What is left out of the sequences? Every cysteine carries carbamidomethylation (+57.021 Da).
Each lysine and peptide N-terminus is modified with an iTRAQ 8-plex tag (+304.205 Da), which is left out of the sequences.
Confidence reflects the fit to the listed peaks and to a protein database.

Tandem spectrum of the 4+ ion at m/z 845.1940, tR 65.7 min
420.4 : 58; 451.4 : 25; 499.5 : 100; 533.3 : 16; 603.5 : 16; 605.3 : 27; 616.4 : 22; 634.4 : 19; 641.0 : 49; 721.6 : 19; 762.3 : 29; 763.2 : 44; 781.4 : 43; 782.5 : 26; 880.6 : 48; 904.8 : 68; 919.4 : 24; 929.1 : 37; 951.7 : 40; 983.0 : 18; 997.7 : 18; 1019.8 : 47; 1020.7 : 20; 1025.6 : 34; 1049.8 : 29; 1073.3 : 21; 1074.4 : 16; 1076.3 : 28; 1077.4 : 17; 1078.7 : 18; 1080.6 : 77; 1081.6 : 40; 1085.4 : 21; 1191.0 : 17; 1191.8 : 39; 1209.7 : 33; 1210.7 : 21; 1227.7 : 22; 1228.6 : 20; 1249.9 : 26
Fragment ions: y1 +K 451.4, y5 997.7, y5^2 499.5, y7 +PD 1209.7, y8^2 +A 641.0, y12^2 904.8, y12^3 603.5, y14^2 +TE 1019.8, y18^2 1249.9, b1 +D 420.4, b2 +I 533.3, b3 +T 634.4, b4 +F 781.4, b5 +V 880.6, b6 +A 951.7, b7 +E 1080.6, b8 +F 1227.7, b15^2 1049.8, b16^2 +A 1085.4, b18^2 +PD 1191.0, b3-H2O 616.4, y3 or b10^2 721.6, y15^2 or b16-H2O^2 1076.3, b4 isotope 782.5, b7 isotope 1081.6, y7 isotope 1210.7, b8 isotope 1228.6
Top candidate: DITFVAEFLTEHFNEAPDLYNRK
ID confidence: 0.99
Next best: none
Chemical formula: C141[13C]14H233N37[15N]2O45 | Theoretical neutral mass: 3376.7553 Da | Mass error: -2.5 ppm | Bond coverage: 14 of 22 | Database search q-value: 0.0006 | Residues the ladder does not order: T10-E11, H12-E15, P17-D18, L19-R22

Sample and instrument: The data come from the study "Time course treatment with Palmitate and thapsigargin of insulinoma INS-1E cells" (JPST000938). Sample species: Rattus rattus. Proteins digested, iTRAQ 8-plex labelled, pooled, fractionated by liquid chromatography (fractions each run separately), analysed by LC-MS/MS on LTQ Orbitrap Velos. Proteins were proteolysed with trypsin. Peptides were fragmented with CID and the spectra were recorded on LTQ Orbitrap Velos. Fragments were measured at unit resolution, so match them within 0.5 m/z.